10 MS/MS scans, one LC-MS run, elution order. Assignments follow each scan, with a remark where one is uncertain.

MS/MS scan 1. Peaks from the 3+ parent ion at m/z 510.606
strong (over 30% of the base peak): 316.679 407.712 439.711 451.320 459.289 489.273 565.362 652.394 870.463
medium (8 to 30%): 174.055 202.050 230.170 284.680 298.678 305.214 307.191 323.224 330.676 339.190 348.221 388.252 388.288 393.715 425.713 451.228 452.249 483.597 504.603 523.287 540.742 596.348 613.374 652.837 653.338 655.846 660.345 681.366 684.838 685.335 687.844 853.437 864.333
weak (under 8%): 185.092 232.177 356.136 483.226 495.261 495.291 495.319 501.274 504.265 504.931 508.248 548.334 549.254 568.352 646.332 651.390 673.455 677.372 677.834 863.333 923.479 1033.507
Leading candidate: (tmtpro)-M(ox)AHW(diox)SNK(tmtpro) (90%)
PTMs: a TMTpro tag on the N-terminus, oxidation on M1, dioxidation on W4 and a TMTpro tag on K7
Molecular formula: C54[13C]14H106N14[15N]4O19S
Protein: Glutathione S-transferase Mu 1 (Gstm1, P10649)
Peak identities: 305.214 is intact tag, 330.676 is b3^2, 439.711 is b4^2, 451.320 is y1, 452.249 is b1, 459.289 is b2-CH4SO, 483.226 is b5^2, 489.273 is parent-CH4SO^3, 495.261 is y5-H2O^2, 495.291 is a2, 504.265 is y5^2, 504.603 is parent-H2O^3, 504.931 is parent-NH3^3, 523.287 is b2, 548.334 is y2-NH3, 565.362 is y2, 596.348 is b3-CH4SO, 652.394 is y3, 660.345 is b3, 853.437 is y4-NH3, 870.463 is y4

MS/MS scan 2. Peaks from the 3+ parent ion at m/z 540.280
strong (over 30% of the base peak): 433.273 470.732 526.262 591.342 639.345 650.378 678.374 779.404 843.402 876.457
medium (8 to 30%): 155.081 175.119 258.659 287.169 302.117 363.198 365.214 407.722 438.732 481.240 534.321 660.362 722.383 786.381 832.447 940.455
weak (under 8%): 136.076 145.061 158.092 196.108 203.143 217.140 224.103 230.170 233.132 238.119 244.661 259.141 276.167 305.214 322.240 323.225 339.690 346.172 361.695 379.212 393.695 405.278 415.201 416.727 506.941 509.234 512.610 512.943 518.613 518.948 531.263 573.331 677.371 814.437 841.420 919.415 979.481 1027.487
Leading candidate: (tmtpro)-QTGSPGM(ox)IYSTR as its M+1 isotope (99%)
PTMs: a TMTpro tag on the N-terminus and oxidation on M7
Molecular formula: C62[13C]7H113N17[15N]2O23S
Protein: Voltage-gated potassium channel subunit beta-2 (Kcnab2, P62482)
Peak identities: 136.076 is imm(Y), 145.061 is internal GS, 155.081 is internal PG, 158.092 is y1-NH3, 175.119 is y1, 259.141 is y2-NH3, 276.167 is y2, 302.117 is internal PGM(ox), 305.214 is intact tag, 346.172 is y3-NH3, 361.695 is y6-CH4SO^2, 363.198 is y3, 393.695 is y6^2, 405.278 is a1, 415.201 is internal PGM(ox)I, 433.273 is b1, 438.732 is y8-CH4SO^2, 470.732 is y8^2, 509.234 is y4-NH3, 518.613 is parent-CH4SO^3, 518.948 is parent-CH4SO^3+i, 526.262 is y4, 534.321 is b2, 573.331 is b3-H2O, 591.342 is b3, 639.345 is y5, 650.378 is a4, 660.362 is b4-H2O, 678.374 is b4, 722.383 is y6-CH4SO, 779.404 is y7-CH4SO, 786.381 is y6, 814.437 is b6-H2O, 832.447 is b6, 843.402 is y7, 876.457 is y8-CH4SO, 940.455 is y8, 979.481 is b7, 1027.487 is y9

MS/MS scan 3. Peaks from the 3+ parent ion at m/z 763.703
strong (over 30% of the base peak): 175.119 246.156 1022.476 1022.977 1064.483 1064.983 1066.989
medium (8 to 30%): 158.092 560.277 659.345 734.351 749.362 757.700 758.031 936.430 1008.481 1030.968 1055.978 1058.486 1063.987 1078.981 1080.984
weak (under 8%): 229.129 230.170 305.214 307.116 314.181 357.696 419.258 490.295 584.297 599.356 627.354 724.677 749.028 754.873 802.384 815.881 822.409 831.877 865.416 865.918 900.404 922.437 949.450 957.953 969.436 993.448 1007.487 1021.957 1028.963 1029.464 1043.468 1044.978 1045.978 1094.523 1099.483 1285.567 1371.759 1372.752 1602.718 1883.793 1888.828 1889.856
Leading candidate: no confident match

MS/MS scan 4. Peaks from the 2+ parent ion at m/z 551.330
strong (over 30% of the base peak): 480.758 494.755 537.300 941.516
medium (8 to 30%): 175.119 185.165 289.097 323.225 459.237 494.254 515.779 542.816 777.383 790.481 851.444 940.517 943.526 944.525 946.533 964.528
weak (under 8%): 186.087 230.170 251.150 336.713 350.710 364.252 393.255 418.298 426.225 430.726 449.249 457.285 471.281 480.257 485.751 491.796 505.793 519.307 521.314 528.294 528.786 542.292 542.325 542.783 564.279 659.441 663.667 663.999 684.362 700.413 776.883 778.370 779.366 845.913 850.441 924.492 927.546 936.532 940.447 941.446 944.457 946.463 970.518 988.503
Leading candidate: unidentified

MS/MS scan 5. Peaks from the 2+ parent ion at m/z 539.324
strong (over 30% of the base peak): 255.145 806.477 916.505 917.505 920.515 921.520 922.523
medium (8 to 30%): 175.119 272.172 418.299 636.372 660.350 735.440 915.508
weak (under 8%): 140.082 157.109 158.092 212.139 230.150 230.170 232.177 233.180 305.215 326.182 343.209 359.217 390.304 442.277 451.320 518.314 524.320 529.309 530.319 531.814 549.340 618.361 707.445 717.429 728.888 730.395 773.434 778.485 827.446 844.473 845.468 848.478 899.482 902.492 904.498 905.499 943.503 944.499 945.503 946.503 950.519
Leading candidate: (tmtpro)-LMSVAPR (99%)
PTMs: a TMTpro tag on the N-terminus
Molecular formula: C41[13C]7H85N11[15N]2O12S
Protein: 4-aminobutyrate aminotransferase, mitochondrial (Abat, P61922)
Peak identities: 157.109 is y1-H2O, 158.092 is y1-NH3, 175.119 is y1, 255.145 is y2-NH3, 272.172 is y2, 305.215 is intact tag, 326.182 is y3-NH3, 343.209 is y3, 390.304 is a1, 418.299 is b1, 442.277 is y4, 529.309 is y5, 530.319 is parent-H2O^2, 549.340 is b2, 618.361 is b3-H2O, 636.372 is b3, 660.350 is y6, 707.445 is a4, 717.429 is b4-H2O, 735.440 is b4, 778.485 is a5, 806.477 is b5

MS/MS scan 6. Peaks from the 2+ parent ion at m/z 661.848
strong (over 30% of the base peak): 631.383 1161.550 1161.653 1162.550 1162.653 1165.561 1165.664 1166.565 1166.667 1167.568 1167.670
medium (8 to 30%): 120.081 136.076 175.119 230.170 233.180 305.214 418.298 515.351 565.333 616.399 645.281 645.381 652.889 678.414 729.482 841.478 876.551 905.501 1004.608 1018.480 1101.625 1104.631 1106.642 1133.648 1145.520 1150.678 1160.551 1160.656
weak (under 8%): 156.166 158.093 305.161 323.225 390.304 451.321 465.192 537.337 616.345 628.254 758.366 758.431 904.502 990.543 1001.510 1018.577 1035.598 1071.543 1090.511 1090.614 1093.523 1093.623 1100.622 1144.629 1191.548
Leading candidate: (tmtpro)-PYLYC(cam)FR (80%)
Peak identities: 120.081 is imm(F), 136.076 is imm(Y), 158.093 is y1-NH3, 175.119 is y1, 305.161 is y2-NH3, 305.214 is intact tag, 465.192 is y3-NH3, 537.337 is a2, 565.333 is b2, 628.254 is y4-NH3, 645.281 is y4, 678.414 is b3, 758.366 is y5, 841.478 is b4, 1001.510 is b5

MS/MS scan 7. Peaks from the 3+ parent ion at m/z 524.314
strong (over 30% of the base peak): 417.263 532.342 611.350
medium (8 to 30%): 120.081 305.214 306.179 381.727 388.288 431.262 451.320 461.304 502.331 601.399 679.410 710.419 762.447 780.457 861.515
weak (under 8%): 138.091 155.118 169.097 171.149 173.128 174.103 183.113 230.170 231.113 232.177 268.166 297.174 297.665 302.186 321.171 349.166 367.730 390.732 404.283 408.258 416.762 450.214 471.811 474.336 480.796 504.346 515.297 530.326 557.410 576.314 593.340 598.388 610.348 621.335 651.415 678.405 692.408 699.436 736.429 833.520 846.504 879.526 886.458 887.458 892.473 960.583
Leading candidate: no confident match

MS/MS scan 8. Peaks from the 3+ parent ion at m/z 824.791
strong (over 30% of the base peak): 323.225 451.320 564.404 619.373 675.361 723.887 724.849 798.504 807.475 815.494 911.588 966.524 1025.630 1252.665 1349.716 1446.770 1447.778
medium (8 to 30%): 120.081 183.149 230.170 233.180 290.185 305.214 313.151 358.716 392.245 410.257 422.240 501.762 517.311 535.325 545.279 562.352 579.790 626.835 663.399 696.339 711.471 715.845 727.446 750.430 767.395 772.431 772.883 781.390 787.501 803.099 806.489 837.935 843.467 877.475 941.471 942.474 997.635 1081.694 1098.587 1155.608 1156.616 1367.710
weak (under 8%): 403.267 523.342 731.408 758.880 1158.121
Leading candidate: (tmtpro)-SAVTSHDSSTNGLISFIK(tmtpro) (99%)
PTMs: a TMTpro tag on the N-terminus and a TMTpro tag on K18
Molecular formula: C96[13C]14H180N24[15N]4O35
Protein: Glucose-6-phosphate isomerase (Gpi, P06745)
Peak identities: 120.081 is imm(F), 305.214 is intact tag, 392.245 is b1, 451.320 is y1, 501.762 is b7^2, 545.279 is b8^2, 562.352 is b3, 564.404 is y2, 579.790 is b9-H2O^2, 663.399 is b4, 696.339 is b11^2, 711.471 is y3, 715.845 is b12-H2O^2, 724.849 is b12^2, 750.430 is b5, 772.883 is b13-NH3^2, 781.390 is b13^2, 798.504 is y4, 837.935 is b14^2, 911.588 is y5, 1081.694 is y7

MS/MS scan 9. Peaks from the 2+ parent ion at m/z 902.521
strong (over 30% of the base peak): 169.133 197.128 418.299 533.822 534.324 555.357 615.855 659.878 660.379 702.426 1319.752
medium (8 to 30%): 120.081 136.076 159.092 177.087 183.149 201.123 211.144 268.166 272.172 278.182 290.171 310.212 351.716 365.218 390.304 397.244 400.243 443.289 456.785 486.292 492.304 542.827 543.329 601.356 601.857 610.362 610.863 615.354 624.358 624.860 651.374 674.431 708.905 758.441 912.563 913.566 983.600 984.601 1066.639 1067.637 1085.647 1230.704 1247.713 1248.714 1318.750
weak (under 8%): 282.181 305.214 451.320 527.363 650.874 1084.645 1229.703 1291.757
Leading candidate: (tmtpro)-IHFPLATYAPVISA (99%)
PTMs: a TMTpro tag on the N-terminus
Molecular formula: C81[13C]7H135N17[15N]2O21
Peak identities: 120.081 is imm(F), 136.076 is imm(Y), 177.087 is y2, 268.166 is internal APV, 282.181 is internal PLA, 290.171 is y3, 305.214 is intact tag, 310.212 is internal PVI, 390.304 is a1, 397.244 is internal PVIS, 418.299 is b1, 486.292 is y5, 527.363 is a2, 533.822 is b7-H2O^2, 534.324 is b7-H2O^2+i, 542.827 is b7^2, 555.357 is b2, 615.354 is b8-H2O^2, 624.358 is b8^2, 650.874 is b9-H2O^2, 659.878 is b9^2, 674.431 is a3, 702.426 is b3, 912.563 is b5, 913.566 is b5+i, 983.600 is b6, 1066.639 is b7-H2O, 1084.645 is b7, 1229.703 is b8-H2O, 1247.713 is b8, 1318.750 is b9

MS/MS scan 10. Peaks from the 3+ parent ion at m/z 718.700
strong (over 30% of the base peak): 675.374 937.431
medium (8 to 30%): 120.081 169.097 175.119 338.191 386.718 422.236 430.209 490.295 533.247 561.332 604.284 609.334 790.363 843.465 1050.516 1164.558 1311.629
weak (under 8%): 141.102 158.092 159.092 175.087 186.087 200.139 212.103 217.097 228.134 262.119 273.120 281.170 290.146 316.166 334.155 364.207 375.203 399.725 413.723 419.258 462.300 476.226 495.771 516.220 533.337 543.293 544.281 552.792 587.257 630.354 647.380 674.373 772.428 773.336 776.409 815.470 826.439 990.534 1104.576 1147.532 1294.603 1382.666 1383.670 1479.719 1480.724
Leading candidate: (tmtpro)-NAANPAFNLFWAGWDR (99%)
PTMs: a TMTpro tag on the N-terminus
Molecular formula: C95[13C]7H141N25[15N]2O25
Protein: Protease 1 (P15636)
Peak identities: 120.081 is imm(F), 141.102 is internal PA-CO, 158.092 is y1-NH3, 159.092 is imm(W), 169.097 is internal PA, 175.119 is y1, 186.087 is internal AN, 200.139 is internal NL-CO, 212.103 is internal NP, 228.134 is internal NL, 262.119 is internal FN, 273.120 is y2-NH3, 290.146 is y2, 316.166 is internal PAF, 334.155 is internal FW, 375.203 is internal FNL, 419.258 is b1, 430.209 is internal NPAF, 462.300 is a2, 476.226 is y3, 490.295 is b2, 516.220 is y4-NH3, 533.247 is y4, 533.337 is a3, 543.293 is internal PAFNL, 561.332 is b3, 587.257 is y5-NH3, 604.284 is y5, 647.380 is a4, 675.374 is b4, 772.428 is b5, 773.336 is y6-NH3, 790.363 is y6, 815.470 is a6, 826.439 is b6-NH3, 843.465 is b6, 937.431 is y7, 990.534 is b7, 1050.516 is y8, 1104.576 is b8, 1147.532 is y9-NH3, 1164.558 is y9, 1294.603 is y10-NH3, 1311.629 is y10, 1382.666 is y11, 1383.670 is y11+i, 1479.719 is y12, 1480.724 is y12+i

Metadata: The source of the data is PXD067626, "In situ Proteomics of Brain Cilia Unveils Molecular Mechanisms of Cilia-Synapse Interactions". The sample was sourced from Mus musculus. Proximity biotinylation with an Arl13b-TurboID knock-in mouse was used to map the proteome of primary cilia in brain and compare it with kidney cilia. Streptavidin-enriched biotinylated proteins from TurboID and control tissues were quantified by multiplexed TMTpro proteomics after high-pH fractionation. Recorded for this sample: extract: streptavidin-enriched biotinylated proteins; fraction: fraction 11. Peptides were produced with trypsin as the protease. Spectra were acquired by HCD fragmentation.